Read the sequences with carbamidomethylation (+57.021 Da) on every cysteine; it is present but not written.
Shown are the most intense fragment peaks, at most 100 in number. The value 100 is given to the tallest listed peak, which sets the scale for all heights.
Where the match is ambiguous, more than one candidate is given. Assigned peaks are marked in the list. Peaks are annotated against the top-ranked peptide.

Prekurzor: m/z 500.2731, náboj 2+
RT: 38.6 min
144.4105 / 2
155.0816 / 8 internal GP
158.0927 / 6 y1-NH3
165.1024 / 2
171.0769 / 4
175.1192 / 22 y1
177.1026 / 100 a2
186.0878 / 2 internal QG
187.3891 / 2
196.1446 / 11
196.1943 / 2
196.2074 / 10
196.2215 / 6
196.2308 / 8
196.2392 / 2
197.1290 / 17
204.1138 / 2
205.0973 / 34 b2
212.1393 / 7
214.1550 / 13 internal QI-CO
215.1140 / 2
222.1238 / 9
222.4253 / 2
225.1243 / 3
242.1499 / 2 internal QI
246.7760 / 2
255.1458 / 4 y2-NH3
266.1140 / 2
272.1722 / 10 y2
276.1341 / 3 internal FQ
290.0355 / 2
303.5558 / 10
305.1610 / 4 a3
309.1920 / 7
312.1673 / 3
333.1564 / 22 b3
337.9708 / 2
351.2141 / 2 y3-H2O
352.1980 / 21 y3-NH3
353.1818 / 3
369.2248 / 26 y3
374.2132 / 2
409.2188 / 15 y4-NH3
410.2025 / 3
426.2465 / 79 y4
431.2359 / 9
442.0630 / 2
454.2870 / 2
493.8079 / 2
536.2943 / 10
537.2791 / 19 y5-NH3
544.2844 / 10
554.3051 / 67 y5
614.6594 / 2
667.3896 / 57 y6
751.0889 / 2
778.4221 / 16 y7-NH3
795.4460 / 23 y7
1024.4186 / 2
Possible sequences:
1) GFQIQGPPR (confident)
Modified residues: none
Theoretical neutral mass: 998.5298 Da
Error: +1.9 ppm
Share of listed intensity explained: 77%
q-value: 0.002
Species: Equus caballus

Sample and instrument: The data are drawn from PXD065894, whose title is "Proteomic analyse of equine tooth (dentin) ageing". Sample species: Equus caballus. The sample: material: dentin. The digesting enzyme was trypsin. Spectra were acquired on Q Exactive HF.